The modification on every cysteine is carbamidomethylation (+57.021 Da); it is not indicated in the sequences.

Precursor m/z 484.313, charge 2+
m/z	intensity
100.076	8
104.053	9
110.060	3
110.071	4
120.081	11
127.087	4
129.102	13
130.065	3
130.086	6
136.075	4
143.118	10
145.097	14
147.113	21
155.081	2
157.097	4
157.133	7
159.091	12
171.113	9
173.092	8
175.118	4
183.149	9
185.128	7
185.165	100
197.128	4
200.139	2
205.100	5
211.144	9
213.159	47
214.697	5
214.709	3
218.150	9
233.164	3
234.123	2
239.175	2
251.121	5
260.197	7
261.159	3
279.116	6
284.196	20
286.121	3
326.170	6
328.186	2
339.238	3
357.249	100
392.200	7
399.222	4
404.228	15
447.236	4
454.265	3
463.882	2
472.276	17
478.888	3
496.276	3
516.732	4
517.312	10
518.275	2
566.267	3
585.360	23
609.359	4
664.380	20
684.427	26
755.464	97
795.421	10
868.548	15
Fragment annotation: y(1)-H2O = 129.102, y(1)-NH3 = 130.086, internal-AV-CO = 143.118, y(1) = 147.113, internal-LA-CO = 157.133, internal-AV = 171.113, internal-PL-CO = 183.149, internal-LA = 185.128, a(2) = 185.165, internal-PL = 211.144, b(2) = 213.159, y(2) = 260.197, b(3) = 284.196, internal-LDP = 326.170, internal-VLD = 328.186, y(3)-H2O = 339.238, y(3) = 357.249, internal-AVLD = 399.222, y(4)-H2O = 454.265, y(4) = 472.276, y(5) = 585.360, y(6) = 684.427, y(7) = 755.464, y(8) = 868.548
Interpretation: VLAVLDPLK
Confidence: 99%
Modified residues: none | Bond coverage: 8 of 8 | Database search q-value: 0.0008 | Observed mass: 966.611 Da | Order not fixed by the main ion series: none

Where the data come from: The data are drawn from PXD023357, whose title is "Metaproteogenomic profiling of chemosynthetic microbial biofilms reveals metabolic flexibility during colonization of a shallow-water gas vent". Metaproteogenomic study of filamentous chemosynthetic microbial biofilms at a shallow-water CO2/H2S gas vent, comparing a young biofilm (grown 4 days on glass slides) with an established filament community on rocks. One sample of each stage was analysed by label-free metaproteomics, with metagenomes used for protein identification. Recorded for this sample: organism: microbial mat metagenome (Epsilon- and Gammaproteobacteria); material: filamentous microbial biofilm; setting: shallow-water marine gas vent, about 3 m depth; extract: total protein, Laemmli buffer and urea, in-gel trypsin digest; method: label-free nanoLC-MS/MS, C18, Q Exactive HF, data-dependent acquisition. Protein cleavage by trypsin.